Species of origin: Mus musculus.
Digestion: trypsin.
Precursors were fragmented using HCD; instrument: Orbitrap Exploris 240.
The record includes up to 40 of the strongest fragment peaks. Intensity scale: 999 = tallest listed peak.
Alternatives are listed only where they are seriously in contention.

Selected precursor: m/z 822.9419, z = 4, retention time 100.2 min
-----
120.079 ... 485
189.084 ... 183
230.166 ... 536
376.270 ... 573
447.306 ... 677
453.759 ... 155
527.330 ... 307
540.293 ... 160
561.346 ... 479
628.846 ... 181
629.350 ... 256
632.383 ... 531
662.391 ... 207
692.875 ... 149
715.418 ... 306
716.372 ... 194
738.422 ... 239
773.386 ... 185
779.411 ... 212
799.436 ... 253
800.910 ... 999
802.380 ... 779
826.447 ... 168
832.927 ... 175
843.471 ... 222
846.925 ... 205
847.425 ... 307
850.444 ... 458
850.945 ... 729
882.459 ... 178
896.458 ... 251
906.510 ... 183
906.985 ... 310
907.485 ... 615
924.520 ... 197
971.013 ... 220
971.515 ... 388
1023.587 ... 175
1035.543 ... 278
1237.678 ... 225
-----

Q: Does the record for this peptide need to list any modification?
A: Yes. Modification list: a TMT 6/10/11-plex tag on the N-terminus, a TMT 6/10/11-plex tag on K6, oxidation on M18 and a TMT 6/10/11-plex tag on K22.

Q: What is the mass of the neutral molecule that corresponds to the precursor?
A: From (m/z − 1.00728) × 4 we get 3287.738 Da.

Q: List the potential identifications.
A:
  (+229.16)-FYFDPK(+229.16)QTDVLQQLSIQM(+15.99)ANAK(+229.16) (99%)

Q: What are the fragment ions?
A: y1 = 376.270, y2 = 447.306, y3 = 561.346, y4 = 632.383, y5 = 779.411, y21+++ = 971.515, b2 = 540.293, b4 = 802.380, b6++ = 628.846, b7++ = 692.875, b9++ = 800.910, b10++ = 850.444, b11++ = 906.985, b12++ = 971.013, y5-CH4SO = 715.418, y6-CH4SO = 843.471, int PK(+229.16)QTD = 799.436, Imm-F = 120.079, whole tag = 230.166, b6++ isotope = 629.350, b10++ isotope = 850.945, b11++ isotope = 907.485

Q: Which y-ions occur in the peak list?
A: y1, y2, y3, y4, y5 and y21.

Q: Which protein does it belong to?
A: Cytoplasmic dynein 1 heavy chain 1 (Dync1h1, Q9JHU4), residues 1842 to 1863.

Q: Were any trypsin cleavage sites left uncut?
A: Yes, 1: after K6.

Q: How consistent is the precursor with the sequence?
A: From the calculated m/z, 822.9531, an error of -13.6 ppm follows.